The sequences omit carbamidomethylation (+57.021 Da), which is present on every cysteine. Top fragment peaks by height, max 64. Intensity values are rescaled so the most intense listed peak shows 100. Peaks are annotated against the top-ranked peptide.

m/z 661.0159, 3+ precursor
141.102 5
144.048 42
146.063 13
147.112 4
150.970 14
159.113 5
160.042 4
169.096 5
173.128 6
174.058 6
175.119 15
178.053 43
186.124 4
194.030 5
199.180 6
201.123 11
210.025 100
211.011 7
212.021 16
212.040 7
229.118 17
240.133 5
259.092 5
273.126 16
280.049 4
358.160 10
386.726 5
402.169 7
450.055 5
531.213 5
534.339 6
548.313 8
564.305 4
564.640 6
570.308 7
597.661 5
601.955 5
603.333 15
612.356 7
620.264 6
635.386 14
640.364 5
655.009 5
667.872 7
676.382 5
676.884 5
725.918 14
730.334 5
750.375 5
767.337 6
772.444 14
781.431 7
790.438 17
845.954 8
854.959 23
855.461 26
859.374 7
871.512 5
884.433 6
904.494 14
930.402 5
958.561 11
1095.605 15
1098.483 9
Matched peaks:
| m/z | ion |
|---|---|
| 175.119 | y1+ |
| 534.339 | y4+ |
| 635.386 | y5+ |
| 772.444 | y6+ |
| 386.726 | y6++ |
| 871.512 | y7+ |
| 1095.605 | y9+ |
| 612.356 | y10++ |
| 676.382 | y11++ |
| 725.918 | y12++ |
| 790.438 | y13++ |
| 854.959 | y14++ |
| 570.308 | y14+++ |
| 904.494 | y15++ |
| 603.333 | y15+++ |
| 174.058 | b1+ |
| 273.126 | b2+ |
| 402.169 | b3+ |
| 531.213 | b4+ |
| 667.872 | y11-NH3++ |
| 781.431 | y13-H2O++ |
| 845.954 | y14-H2O++ |
| 146.063 | a1+ |
| 655.009 | precursor-H2O+++ |
| 358.160 | VEE internal |
| 676.884 | y11++ isotope |
| 855.461 | y14++ isotope |
Interpretation: (ac)-MVEEVQKHSVHTLVFR
Estimated confidence: 0.99
Runners-up: none close
Error: +0.4 ppm | Bond coverage: 12 of 15 | From protein: Pleiotropic regulator 1 (Plrg1, Q922V4) | Position in protein: 1-16 | Organism: Mus musculus | Observed mass: 1980.026 Da | Order taken from the database: H8-S9, L13-F15

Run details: The sample was prepared from Mus musculus. Experimental condition: strain: E14TG2a embryonic stem cells; material: nuclear extract; genotype: 3xHA-E2F6 expressing; treatment: anti-HA immunoprecipitation. Instrument used: Q Exactive Plus.